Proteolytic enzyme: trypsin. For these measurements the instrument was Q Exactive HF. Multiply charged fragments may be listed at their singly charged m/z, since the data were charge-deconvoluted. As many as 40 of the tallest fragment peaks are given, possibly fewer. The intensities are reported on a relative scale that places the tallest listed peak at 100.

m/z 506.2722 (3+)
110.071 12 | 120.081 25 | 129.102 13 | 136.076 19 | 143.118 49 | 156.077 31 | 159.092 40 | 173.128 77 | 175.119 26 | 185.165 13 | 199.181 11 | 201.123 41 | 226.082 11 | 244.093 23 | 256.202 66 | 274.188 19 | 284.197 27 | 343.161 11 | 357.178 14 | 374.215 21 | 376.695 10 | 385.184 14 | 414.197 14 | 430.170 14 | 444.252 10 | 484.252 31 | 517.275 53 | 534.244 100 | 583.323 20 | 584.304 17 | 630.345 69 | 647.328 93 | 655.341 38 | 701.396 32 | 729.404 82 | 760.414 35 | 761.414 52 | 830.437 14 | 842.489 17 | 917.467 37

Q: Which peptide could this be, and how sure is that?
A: SLAAGSISEAINEVR - high

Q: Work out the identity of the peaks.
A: a2 = 173.128 | y1 = 175.119 | b2 = 201.123 | y2 = 274.188 | NEV internal = 343.161 | INE internal = 357.178 | y4 = 517.275 | y6 = 701.396 | y7 = 830.437 | y8 = 917.467

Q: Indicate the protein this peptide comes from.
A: Serine aminopeptidase S33 domain-containing protein (Q9LUH4), residues 320 to 334 (shared; other genes: 3).

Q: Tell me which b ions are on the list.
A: b2.